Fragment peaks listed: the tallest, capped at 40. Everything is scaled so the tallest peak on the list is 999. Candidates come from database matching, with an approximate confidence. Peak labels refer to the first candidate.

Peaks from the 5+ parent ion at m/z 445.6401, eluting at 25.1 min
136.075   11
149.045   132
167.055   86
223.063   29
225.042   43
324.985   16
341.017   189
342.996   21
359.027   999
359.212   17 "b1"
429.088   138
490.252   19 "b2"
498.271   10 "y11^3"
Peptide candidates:
1. (+229.16)-EMLEIADK(+229.16)HC(+57.02)GGHLR, uncertain

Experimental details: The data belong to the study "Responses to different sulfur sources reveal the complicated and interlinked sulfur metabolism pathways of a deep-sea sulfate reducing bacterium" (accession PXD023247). Origin (species): Oceanidesulfovibrio marinus. Sample details: run type: fraction series; strain: CS1; material: cells. The proteins were cleaved with trypsin. For these measurements the instrument was Q Exactive Plus and fragmentation was done by HCD.